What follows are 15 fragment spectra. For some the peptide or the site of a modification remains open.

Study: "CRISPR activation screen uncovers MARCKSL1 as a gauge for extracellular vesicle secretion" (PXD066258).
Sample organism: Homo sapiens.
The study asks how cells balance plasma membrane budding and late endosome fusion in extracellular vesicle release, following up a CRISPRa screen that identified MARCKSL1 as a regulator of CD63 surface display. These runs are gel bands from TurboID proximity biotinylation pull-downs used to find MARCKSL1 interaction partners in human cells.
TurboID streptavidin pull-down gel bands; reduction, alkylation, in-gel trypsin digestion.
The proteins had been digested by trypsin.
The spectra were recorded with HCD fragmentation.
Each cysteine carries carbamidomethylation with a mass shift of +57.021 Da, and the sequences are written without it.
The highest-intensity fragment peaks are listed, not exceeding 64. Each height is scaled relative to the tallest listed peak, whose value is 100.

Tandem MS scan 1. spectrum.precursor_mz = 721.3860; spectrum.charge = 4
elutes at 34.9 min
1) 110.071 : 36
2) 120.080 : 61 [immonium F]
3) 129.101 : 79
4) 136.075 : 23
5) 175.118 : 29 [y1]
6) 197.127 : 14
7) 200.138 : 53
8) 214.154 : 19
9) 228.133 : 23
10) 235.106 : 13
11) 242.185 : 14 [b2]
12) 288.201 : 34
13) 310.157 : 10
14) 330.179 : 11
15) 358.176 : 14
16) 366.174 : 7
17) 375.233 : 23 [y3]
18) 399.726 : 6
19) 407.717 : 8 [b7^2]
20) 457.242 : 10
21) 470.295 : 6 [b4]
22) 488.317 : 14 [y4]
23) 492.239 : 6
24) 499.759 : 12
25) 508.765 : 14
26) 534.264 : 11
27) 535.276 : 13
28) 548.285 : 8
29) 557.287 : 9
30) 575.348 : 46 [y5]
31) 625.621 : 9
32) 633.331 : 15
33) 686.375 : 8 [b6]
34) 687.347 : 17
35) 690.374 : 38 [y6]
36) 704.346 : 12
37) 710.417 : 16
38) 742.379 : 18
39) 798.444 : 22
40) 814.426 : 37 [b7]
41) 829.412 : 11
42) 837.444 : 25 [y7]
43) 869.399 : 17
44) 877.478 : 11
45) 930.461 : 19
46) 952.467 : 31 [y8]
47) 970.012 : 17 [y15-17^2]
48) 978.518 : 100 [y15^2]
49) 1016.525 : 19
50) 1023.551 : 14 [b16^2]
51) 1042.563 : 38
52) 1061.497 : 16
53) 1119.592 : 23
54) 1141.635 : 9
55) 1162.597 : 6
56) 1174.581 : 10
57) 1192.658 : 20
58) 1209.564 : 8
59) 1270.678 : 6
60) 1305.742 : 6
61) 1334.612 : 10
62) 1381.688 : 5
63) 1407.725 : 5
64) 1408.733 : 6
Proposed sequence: LKLDSEQLPLRPK(+226.08)SVDFDSLTVR, 0.65

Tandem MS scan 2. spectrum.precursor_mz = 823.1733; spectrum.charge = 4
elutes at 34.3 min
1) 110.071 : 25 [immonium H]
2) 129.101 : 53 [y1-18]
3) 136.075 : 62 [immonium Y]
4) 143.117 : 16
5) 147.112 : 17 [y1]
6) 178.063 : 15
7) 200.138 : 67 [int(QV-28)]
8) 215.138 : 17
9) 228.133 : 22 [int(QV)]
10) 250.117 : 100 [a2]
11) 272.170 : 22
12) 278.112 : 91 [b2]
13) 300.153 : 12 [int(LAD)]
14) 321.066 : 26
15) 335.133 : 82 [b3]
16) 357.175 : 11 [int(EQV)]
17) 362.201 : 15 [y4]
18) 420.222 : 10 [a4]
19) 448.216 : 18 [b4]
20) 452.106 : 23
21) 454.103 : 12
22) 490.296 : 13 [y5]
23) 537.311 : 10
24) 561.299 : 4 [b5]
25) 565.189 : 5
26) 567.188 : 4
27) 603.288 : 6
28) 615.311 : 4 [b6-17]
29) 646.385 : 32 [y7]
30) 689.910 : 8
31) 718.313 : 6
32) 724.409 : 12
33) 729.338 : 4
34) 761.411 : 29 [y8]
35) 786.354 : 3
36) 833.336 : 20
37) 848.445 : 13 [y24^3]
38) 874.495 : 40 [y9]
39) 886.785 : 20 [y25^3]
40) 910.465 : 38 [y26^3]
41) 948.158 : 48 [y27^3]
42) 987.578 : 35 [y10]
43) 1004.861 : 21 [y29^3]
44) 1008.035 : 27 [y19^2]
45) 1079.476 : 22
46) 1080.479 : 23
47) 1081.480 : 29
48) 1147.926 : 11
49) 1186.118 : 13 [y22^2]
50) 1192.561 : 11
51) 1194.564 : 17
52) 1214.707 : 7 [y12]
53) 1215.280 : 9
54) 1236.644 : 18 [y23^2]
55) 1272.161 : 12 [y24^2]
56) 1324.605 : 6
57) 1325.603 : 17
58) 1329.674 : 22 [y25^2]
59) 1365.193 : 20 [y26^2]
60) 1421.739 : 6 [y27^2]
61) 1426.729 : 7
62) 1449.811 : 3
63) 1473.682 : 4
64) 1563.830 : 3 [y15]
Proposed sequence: NYGILADATEQVGQ(+0.98)HKDAYQVILDGVKGGTK, 0.85
Formula: C144H229N39O49; Stretches of unproven order: N1-Y2, E10-V12, G13-K16, D17-Y19, Q20-V21, G25-V26, G28-T30

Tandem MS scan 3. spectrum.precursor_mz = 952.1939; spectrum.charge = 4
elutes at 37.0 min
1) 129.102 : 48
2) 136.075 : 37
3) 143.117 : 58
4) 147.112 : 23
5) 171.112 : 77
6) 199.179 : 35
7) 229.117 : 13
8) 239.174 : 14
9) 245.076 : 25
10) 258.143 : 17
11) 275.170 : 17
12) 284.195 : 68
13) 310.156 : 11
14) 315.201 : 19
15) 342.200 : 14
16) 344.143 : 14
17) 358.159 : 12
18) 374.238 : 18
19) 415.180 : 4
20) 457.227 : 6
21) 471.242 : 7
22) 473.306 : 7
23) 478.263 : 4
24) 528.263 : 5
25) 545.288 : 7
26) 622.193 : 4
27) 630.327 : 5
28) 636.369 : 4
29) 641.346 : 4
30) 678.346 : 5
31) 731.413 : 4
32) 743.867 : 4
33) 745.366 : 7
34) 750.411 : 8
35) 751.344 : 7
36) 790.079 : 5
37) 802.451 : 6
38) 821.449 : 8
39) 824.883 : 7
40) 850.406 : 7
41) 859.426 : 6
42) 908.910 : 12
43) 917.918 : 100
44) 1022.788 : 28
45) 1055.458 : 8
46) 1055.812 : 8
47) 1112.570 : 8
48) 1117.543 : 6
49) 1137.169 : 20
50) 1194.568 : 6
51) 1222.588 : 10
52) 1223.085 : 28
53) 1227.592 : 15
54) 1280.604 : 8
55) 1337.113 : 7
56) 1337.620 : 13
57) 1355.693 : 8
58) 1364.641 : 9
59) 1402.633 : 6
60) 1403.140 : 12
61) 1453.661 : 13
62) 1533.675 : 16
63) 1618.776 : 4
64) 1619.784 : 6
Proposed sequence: none found

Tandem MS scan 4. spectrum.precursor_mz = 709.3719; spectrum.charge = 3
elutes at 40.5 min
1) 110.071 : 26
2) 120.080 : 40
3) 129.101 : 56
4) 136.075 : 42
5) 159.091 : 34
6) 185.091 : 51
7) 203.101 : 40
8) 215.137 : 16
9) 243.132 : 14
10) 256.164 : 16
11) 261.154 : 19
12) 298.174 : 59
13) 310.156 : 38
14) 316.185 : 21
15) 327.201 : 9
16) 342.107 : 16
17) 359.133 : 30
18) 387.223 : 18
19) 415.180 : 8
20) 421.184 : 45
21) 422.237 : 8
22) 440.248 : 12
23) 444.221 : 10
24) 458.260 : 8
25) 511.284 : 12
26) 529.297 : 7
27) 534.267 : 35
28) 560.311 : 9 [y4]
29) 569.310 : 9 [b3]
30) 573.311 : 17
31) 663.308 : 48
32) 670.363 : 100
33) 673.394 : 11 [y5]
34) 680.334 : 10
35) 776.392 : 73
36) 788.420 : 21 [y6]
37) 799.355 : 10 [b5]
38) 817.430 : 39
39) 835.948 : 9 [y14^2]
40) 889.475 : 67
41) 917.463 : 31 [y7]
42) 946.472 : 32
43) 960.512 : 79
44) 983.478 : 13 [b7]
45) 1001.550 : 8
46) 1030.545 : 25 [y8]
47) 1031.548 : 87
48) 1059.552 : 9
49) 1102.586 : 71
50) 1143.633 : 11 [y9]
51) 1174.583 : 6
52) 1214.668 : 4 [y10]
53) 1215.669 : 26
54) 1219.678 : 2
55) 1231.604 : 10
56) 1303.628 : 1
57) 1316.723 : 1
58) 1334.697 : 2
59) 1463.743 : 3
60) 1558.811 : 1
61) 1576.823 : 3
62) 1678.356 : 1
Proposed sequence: TK(+226.08)LDDLALLEDLEKQR, 0.40

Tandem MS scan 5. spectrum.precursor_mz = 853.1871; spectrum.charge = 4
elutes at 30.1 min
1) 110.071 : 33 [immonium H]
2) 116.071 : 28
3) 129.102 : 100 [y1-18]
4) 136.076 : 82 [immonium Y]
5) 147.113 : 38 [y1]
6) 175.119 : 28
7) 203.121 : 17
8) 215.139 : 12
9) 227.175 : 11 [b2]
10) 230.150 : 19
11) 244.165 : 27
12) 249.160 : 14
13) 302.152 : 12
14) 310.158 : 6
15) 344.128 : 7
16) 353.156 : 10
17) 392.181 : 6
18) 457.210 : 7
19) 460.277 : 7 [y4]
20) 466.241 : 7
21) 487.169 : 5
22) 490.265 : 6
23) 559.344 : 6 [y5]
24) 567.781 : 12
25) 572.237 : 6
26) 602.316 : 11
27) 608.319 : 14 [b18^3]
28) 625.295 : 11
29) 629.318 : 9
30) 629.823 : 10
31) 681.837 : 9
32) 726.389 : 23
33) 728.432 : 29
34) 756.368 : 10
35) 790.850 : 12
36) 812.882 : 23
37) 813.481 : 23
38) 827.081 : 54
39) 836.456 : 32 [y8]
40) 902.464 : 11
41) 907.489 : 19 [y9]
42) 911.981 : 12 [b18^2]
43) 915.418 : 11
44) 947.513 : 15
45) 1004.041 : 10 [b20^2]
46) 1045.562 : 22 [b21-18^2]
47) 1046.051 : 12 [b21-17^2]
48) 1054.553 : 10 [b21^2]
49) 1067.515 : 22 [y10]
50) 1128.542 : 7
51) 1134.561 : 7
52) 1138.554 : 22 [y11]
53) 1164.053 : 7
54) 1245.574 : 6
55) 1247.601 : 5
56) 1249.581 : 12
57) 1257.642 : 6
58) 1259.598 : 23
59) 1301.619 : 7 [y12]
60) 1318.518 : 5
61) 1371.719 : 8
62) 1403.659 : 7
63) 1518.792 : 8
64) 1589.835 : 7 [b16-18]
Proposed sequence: LLLAHKADVN(+0.98)AQSSTGNTALTYACAGGYVDVVK at M+1, 0.45 or LLLAHKADVNAQSSTGN(+0.98)TALTYACAGGYVDVVK at M+1, 0.25 or LLLAHKADVNAQ(+0.98)SSTGNTALTYACAGGYVDVVK at M+1, 0.15

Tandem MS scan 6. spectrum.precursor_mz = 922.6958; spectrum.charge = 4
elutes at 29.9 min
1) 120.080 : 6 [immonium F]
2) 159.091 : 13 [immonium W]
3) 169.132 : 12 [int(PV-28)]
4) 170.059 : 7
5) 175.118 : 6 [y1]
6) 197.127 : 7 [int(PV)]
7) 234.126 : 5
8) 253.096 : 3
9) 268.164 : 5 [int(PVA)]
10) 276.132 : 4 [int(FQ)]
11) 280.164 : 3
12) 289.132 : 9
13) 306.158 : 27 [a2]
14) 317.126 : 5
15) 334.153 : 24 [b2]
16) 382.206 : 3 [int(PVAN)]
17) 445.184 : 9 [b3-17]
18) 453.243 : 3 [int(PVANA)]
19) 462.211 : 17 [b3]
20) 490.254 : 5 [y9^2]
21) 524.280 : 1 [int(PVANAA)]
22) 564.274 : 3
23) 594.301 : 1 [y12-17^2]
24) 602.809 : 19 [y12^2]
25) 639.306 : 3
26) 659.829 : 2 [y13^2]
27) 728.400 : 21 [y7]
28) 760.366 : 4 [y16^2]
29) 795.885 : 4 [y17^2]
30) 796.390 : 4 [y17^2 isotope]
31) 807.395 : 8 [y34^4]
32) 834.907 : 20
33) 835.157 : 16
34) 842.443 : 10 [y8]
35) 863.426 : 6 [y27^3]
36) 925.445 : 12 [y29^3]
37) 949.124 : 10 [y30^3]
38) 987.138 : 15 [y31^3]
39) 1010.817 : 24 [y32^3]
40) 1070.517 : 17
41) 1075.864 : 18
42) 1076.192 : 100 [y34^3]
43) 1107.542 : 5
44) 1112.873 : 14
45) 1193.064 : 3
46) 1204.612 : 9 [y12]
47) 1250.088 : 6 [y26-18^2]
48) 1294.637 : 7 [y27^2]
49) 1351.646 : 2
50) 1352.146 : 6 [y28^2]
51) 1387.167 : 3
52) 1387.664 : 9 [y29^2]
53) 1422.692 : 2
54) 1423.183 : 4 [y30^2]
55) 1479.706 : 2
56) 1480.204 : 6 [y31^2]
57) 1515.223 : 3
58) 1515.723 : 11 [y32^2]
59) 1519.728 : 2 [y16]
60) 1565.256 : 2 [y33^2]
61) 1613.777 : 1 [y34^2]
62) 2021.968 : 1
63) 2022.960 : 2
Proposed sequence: WFQPVANAADAEAVRGAQ(+0.98)DVAGGSNPGAHNPSANLAR, 0.50 or WFQPVAN(+0.98)AADAEAVRGAQDVAGGSNPGAHNPSANLAR, 0.20

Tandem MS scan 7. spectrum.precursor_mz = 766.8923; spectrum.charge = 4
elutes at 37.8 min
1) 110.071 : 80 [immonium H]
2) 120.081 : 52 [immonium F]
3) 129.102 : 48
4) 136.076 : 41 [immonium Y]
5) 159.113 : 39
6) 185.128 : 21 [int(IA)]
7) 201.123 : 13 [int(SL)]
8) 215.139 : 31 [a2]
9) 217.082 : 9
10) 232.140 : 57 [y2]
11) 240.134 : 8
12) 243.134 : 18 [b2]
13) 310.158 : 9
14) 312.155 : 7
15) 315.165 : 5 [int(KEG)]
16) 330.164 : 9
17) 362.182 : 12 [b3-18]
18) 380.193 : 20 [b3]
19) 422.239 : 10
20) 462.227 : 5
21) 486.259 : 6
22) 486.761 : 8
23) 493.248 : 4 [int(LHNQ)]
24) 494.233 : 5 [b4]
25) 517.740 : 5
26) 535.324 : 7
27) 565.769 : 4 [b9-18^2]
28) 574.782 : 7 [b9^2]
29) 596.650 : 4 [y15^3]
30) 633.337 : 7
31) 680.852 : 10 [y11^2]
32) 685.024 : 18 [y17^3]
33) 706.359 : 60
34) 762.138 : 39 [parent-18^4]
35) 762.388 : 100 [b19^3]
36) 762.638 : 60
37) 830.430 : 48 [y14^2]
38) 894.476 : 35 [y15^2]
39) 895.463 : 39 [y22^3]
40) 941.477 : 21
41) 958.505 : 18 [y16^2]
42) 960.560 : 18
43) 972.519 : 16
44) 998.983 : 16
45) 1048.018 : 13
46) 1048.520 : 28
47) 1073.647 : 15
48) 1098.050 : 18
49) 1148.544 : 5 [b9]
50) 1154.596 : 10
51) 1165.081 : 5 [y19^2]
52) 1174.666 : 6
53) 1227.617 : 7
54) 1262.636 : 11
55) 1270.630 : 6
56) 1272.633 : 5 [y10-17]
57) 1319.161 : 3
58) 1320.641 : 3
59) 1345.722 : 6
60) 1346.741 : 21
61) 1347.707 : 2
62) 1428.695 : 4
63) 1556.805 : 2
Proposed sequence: ELHNQLFEHQKEGIAFLYSLYRDGR at M+1, 0.90
Formula: C139H207N39O40; Stretches of unproven order: E1-L2, Q5-L6, F7-E8, E12-I14, A15-S19, L20-D23, G24-R25

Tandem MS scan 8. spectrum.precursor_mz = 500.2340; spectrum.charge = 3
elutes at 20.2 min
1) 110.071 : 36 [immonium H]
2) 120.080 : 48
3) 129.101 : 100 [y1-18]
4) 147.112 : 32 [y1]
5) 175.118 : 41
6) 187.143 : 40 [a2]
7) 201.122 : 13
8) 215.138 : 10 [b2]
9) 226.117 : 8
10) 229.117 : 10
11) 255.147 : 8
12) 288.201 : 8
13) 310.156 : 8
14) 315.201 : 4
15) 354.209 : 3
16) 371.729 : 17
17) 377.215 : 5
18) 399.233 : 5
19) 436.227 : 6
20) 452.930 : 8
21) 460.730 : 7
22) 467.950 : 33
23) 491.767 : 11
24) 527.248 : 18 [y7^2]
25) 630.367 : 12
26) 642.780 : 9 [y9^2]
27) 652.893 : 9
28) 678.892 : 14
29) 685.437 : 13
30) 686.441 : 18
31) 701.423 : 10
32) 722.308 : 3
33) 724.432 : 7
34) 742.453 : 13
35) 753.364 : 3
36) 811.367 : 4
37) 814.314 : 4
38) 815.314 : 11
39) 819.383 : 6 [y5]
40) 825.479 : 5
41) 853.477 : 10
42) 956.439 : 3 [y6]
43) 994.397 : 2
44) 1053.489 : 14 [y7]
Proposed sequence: TIACPHK(+226.08)GCTK, 0.90
Formula: C62H103N19O18S3; Stretches of unproven order: T1-I2, A3-C4, K7-T10

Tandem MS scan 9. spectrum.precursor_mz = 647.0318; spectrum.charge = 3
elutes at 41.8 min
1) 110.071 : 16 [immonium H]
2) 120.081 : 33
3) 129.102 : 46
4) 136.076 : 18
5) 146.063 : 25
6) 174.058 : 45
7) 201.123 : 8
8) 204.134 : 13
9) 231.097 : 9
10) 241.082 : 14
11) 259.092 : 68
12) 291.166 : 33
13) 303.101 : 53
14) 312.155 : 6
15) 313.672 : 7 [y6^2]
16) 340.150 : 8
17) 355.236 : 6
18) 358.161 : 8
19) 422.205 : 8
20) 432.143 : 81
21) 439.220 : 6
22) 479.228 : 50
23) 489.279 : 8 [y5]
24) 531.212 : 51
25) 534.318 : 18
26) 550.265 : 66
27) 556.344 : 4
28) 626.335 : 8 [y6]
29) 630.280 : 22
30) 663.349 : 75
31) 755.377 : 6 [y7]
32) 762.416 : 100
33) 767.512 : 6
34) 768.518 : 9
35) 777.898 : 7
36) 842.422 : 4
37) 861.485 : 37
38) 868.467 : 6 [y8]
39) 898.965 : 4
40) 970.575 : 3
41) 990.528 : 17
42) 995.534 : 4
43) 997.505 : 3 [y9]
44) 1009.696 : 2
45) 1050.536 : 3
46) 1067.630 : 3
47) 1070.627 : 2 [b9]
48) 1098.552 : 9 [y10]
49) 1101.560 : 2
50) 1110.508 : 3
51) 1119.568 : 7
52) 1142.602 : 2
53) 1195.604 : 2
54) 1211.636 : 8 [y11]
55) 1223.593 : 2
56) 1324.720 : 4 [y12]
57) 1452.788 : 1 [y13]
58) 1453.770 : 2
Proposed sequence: KMLIQILTELEHSGIGR at M+1, 0.90
Formula: C85H148N24O25S; Stretches of unproven order: K1-I4, S13-R17

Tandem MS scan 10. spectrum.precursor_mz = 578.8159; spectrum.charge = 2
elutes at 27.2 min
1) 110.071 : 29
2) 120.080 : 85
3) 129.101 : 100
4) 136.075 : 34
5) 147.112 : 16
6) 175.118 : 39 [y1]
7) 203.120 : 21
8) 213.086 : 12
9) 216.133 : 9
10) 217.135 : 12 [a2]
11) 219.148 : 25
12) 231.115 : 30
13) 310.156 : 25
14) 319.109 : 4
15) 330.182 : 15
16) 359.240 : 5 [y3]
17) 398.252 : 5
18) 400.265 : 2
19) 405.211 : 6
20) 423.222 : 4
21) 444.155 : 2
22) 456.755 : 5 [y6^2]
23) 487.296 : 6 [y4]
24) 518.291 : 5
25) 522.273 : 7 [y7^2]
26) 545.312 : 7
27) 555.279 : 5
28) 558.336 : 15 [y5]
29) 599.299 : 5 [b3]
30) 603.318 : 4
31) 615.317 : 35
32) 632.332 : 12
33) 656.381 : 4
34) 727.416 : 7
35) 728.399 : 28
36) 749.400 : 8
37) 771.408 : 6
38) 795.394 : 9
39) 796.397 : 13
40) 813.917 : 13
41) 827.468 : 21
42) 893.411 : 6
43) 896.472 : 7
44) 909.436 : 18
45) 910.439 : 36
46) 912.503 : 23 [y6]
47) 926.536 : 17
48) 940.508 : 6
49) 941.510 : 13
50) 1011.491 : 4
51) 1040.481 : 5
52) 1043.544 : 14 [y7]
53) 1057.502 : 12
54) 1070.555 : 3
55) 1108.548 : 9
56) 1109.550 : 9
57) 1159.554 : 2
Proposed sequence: IMK(+226.08)AQALR, 0.40

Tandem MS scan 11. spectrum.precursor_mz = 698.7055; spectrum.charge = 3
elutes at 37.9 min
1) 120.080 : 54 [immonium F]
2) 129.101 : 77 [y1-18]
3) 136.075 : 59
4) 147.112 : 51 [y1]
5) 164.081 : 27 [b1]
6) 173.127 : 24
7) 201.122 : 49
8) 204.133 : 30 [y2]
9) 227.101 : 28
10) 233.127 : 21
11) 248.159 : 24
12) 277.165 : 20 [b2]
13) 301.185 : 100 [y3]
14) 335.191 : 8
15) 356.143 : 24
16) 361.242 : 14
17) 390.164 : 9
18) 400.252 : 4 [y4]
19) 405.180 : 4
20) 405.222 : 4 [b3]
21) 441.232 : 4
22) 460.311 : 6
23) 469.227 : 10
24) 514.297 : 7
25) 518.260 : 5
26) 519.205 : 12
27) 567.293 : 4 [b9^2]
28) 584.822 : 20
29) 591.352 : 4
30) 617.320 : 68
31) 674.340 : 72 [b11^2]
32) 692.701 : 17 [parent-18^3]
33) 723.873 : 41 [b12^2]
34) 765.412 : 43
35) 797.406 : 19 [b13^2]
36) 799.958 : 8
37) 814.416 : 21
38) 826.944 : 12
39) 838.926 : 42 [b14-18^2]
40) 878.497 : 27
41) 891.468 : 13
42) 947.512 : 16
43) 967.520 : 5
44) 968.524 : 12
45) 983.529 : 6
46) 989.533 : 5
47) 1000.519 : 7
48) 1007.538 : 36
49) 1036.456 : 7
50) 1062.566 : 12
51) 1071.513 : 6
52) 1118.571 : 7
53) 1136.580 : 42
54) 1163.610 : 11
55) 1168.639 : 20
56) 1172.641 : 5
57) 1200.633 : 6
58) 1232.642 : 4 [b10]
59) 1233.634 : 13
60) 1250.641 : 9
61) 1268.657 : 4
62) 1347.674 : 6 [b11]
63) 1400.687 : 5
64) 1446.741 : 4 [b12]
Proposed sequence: (+26.02)-HIQTLRDWGVDVFTVPGK, 0.80

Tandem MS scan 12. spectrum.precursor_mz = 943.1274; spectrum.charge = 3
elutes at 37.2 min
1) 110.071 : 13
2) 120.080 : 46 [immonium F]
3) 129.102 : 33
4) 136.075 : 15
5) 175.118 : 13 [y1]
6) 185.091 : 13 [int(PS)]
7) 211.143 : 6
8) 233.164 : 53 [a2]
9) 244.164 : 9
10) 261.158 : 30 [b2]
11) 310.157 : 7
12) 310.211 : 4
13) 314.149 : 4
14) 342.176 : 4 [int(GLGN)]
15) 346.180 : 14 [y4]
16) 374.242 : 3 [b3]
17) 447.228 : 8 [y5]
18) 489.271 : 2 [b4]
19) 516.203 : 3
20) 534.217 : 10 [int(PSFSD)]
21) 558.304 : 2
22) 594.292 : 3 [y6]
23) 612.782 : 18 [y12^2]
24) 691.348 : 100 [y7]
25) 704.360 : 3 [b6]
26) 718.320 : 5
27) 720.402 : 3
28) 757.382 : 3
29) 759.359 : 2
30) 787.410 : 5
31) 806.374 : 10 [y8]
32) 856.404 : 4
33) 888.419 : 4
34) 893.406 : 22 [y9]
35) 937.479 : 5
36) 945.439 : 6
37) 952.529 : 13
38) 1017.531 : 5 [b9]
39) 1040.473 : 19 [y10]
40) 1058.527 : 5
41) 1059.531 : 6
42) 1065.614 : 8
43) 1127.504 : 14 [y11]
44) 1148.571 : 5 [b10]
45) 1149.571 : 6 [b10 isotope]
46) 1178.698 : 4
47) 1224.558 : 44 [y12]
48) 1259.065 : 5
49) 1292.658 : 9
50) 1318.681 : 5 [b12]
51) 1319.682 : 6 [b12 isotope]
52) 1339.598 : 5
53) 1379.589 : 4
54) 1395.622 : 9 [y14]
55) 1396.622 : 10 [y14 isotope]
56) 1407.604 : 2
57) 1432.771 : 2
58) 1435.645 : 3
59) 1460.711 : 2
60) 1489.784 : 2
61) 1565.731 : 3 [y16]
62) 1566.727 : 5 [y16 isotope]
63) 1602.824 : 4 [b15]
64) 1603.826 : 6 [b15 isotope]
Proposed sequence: FIIDNTKGQMLGLGNPSFSDPFTGGGR at M+1, 0.65 or FIIDNTKGQMLGLGN(+0.98)PSFSDPFTGGGR, 0.25

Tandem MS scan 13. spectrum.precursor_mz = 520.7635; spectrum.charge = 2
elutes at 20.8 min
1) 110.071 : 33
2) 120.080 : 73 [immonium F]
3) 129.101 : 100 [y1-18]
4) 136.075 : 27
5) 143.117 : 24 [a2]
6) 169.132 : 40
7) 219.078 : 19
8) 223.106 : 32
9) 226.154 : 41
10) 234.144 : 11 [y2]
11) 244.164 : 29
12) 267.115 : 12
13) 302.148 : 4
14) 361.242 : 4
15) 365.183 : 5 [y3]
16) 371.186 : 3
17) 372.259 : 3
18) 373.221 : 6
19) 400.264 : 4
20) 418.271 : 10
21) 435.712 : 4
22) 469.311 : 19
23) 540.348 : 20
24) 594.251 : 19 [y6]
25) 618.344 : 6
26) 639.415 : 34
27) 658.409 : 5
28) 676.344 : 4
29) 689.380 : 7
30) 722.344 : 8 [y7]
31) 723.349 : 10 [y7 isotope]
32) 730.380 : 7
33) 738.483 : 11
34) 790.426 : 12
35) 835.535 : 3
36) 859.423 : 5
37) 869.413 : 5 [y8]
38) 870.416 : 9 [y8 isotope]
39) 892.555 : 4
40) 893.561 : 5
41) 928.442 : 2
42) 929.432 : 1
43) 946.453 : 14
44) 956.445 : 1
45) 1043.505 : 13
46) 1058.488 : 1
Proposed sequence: GLFKGGDMSK at M+1, 0.90
Formula: C45H74N12O14S; Stretches of unproven order: G1-L2, G5-D7, S9-K10

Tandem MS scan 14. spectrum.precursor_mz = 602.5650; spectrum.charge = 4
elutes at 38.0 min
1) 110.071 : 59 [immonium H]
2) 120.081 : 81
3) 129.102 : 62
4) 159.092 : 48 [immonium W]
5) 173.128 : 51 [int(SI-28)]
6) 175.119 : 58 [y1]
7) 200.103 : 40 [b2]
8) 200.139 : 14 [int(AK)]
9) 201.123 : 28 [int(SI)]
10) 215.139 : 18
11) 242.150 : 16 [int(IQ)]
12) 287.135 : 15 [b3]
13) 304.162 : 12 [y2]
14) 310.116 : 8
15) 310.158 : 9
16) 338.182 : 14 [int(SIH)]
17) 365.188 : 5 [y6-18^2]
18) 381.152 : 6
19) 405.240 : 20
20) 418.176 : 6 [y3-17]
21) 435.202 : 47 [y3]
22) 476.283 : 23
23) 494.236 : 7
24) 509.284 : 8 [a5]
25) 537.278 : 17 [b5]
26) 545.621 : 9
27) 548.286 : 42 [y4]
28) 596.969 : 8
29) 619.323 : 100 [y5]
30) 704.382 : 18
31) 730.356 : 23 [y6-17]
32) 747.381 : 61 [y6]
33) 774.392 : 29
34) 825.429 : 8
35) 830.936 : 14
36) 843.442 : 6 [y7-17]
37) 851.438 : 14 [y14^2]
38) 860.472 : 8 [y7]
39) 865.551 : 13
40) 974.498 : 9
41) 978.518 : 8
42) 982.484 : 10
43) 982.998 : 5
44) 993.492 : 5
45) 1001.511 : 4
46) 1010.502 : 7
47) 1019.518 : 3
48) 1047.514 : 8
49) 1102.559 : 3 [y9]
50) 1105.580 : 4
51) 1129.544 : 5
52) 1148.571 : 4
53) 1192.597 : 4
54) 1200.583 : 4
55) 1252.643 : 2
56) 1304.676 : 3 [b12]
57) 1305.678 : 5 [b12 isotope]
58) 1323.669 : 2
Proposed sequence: AQSIHPAKDGWIQNLQALMER at M+1, 0.95
Formula: C105H168N32O31S; Stretches of unproven order: A1-Q2, I4-H5, P6-A7, K8-I12, Q13-N14

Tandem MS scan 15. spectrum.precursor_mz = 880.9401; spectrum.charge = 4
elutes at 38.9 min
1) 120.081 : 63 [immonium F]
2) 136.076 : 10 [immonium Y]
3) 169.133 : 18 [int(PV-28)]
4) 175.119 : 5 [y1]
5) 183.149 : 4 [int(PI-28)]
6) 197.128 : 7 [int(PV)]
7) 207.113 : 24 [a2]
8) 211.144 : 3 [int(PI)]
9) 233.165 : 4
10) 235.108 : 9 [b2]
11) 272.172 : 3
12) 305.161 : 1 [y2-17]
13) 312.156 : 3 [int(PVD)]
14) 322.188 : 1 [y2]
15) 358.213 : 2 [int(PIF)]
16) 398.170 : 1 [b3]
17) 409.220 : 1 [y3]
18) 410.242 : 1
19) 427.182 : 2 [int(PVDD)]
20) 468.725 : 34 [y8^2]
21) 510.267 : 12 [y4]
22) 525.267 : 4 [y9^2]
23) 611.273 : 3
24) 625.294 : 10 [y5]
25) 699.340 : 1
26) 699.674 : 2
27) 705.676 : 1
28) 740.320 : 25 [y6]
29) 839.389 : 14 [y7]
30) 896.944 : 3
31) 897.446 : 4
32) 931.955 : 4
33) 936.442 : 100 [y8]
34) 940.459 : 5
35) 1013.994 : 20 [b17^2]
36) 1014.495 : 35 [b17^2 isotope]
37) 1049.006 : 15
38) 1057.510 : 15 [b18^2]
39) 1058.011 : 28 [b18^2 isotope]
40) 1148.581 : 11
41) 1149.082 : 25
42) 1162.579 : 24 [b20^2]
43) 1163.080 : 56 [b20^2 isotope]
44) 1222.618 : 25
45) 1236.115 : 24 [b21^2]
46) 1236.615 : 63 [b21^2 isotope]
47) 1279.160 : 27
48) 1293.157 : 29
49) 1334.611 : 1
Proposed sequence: SFYGSTLFLCRRPTPQDSPIFLPVDDTSFR at M+1, 0.40